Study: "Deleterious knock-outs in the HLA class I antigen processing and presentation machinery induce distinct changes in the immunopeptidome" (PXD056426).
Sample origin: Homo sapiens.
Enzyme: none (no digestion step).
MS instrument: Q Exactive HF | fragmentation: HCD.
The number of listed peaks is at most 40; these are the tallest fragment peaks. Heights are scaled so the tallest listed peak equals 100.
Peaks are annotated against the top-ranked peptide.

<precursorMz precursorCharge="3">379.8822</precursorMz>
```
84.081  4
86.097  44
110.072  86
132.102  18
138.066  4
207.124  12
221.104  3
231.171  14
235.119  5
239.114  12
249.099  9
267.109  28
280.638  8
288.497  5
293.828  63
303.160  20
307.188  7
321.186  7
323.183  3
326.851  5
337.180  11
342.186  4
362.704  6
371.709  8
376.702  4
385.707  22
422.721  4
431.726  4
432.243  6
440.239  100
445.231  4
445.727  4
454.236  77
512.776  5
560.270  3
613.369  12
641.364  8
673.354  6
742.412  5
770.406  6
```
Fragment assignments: 132.102: y1; 231.171: y2; 267.109: b2; 560.270: b4; 280.638: b4²⁺; 673.354: b5; 337.180: b5²⁺; 770.406: b6; 385.707: b6²⁺; 454.236: b7²⁺; 249.099: b2-H2O; 376.702: b6-H2O²⁺; 445.231: b7-H2O²⁺; 445.727: b7-NH3²⁺; 239.114: a2; 742.412: a6; 207.124: internal PH-CO; 235.119: internal PH; 86.097: L/I immonium; 110.072: H immonium
Top hit: HEHRLPHVL
Confidence in the match: 0.99
Close rivals: none in contention
Modified residues: none
Monoisotopic mass: 1136.6203 Da
Precursor error: +3.9 ppm
Explained intensity: 58%
Source protein: Cleavage and polyadenylation specificity factor subunit 5 (NUDT21, O43809)
Location: 87-95